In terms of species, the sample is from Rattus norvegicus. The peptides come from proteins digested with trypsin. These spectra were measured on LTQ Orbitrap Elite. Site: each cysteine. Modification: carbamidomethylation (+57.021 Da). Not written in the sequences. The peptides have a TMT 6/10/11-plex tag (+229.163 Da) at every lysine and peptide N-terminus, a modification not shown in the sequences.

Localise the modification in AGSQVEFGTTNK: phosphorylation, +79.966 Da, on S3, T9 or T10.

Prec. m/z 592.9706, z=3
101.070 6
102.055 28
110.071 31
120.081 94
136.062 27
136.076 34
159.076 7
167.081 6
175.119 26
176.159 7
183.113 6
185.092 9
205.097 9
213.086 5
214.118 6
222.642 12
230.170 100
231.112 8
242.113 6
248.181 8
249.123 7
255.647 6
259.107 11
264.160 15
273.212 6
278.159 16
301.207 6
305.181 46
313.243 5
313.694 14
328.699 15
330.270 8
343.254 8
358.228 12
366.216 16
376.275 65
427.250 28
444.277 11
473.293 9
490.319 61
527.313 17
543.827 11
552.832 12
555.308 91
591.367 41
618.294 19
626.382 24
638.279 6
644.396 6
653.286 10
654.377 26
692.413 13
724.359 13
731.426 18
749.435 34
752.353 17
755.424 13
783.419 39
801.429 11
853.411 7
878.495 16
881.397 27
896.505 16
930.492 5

Modification at S3 explains y5 at 749.435, b5 at 752.353 and b6 at 881.397; modification at T9 does not. Judged by y3 at 591.367, y5 at 749.435 and b6 at 881.397, the fit is to S3 and not to T10. Site assignment: S3 (AGS[Phospho]QVEFGTTNK).

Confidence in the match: 0.99
Assigned peaks: [(230.170, "whole tag"), (120.081, "imm(F)"), (555.308, "b4-H3PO4"), (376.275, "y1"), (490.319, "y2"), (591.367, "y3"), (783.419, "b6-H3PO4"), (749.435, "y5"), (102.055, "imm(E)"), (427.250, "b3-H3PO4"), (881.397, "b6"), (654.377, "b5-H3PO4"), (731.426, "y5-H2O"), (752.353, "b5"), (896.505, "y6"), (366.216, "y5-H2O²⁺"), (878.495, "y6-H2O"), (724.359, "a5"), (692.413, "y4"), (358.228, "b2"), (653.286, "b4"), (473.293, "y2-NH3"), (205.097, "int. FG"), (159.076, "int. GT"), (301.207, "b1"), (101.070, "imm(Q)"), (273.212, "a1"), (930.492, "b7-H3PO4")]